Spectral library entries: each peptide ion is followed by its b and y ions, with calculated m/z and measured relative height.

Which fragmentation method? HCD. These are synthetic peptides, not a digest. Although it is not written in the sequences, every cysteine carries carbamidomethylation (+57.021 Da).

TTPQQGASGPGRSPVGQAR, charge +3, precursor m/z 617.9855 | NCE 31
203.103	15 <b2>
314.182	1 <y6++>
428.214	1 <b4>
431.236	1 <y4>
512.786	2 <y10++>
541.297	7 <y11++>
584.813	11 <y12++>
620.331	6 <y13++>
627.357	3 <y6>
648.842	43 <y14++>
712.871	76 <y15++>
714.389	6 <y7>
739.871	1 <b16++>
776.901	24 <y16++>
825.427	100 <y17++>

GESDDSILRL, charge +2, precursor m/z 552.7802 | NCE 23
132.102	3 <y1>
187.071	61 <b2>
274.103	13 <b3>
288.203	26 <y2>
358.719	1 <y6++>
389.130	7 <b4>
401.287	30 <y3>
416.232	1 <y7++>
459.748	23 <y8++>
487.233	20 <b9++>
504.157	8 <b5>
514.371	16 <y4>
524.269	3 <y9++>
591.189	4 <b6>
601.403	28 <y5>
704.273	5 <b7>
716.430	31 <y6>
817.357	4 <b8>
831.457	27 <y7>
918.489	100 <y8>
973.458	5 <b9>

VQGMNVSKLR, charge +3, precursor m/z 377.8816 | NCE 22
175.119	3 <y1>
208.653	1 <y3++>
228.134	11 <b2>
252.169	1 <y4++>
285.156	1 <b3>
288.203	3 <y2>
301.703	1 <y5++>
358.724	8 <y6++>
416.298	3 <y3>
424.245	4 <y7++>
452.755	100 <y8++>
503.330	18 <y4>
516.785	37 <y9++>
530.239	1 <b5>
602.398	5 <y5>
629.308	1 <b6>
716.441	7 <y6>
847.482	1 <y7>
904.503	1 <y8>

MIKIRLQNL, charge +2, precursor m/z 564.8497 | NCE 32
132.102	2 <y1>
245.132	9 <b2>
246.145	5 <y2>
321.710	1 <b5++>
373.227	1 <b3>
374.203	1 <y3>
442.281	3 <b7++>
442.787	29 <y7++>
486.311	3 <b4>
487.287	1 <y4>
499.329	10 <y8++>
642.412	5 <b5>
643.389	20 <y5>
755.496	4 <b6>
756.473	46 <y6>
883.555	9 <b7>
884.568	100 <y7>
997.652	15 <y8>